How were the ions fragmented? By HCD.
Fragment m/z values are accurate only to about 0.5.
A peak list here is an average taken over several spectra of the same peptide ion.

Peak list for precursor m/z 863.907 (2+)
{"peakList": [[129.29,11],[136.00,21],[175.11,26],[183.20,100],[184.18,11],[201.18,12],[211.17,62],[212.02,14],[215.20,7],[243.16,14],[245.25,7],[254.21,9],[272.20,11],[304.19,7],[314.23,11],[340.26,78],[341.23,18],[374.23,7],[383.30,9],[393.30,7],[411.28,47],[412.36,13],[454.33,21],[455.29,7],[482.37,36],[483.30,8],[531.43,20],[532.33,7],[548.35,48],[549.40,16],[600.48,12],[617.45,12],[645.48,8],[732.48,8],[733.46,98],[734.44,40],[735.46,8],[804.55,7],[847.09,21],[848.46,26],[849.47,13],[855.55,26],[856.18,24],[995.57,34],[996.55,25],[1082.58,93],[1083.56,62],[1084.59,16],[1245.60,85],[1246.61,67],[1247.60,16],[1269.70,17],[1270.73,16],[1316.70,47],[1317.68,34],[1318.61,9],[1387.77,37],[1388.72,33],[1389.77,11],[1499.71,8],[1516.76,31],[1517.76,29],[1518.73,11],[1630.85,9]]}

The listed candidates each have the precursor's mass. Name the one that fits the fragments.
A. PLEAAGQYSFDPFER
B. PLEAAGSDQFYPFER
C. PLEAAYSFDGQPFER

The peptide is PLEAAYSFDGQPFER (C). Matched b and y ions per candidate: 11 for A, 11 for B and 17 for C.

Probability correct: 0.99
What each peak is:
| m/z | ion |
|---|---|
| 175.11 | y1 |
| 183.20 | a2 |
| 211.17 | b2 |
| 304.19 | y2 |
| 340.26 | b3 |
| 383.30 | a4 |
| 393.30 | b4-H2O |
| 411.28 | b4 |
| 412.36 | b4+i |
| 454.33 | a5 |
| 482.37 | b5 |
| 483.30 | b5+i |
| 548.35 | y4 |
| 549.40 | y4+i |
| 617.45 | a6 |
| 645.48 | b6 |
| 732.48 | b7 |
| 733.46 | y6 |
| 734.44 | y6+i |
| 848.46 | y7 |
| 849.47 | y7+i |
| 995.57 | y8 |
| 996.55 | y8+i |
| 1082.58 | y9 |
| 1083.56 | y9+i |
| 1245.60 | y10 |
| 1246.61 | y10+i |
| 1316.70 | y11 |
| 1317.68 | y11+i |
| 1387.77 | y12 |
| 1388.72 | y12+i |
| 1499.71 | y13-NH3 |
| 1516.76 | y13 |
| 1517.76 | y13+i |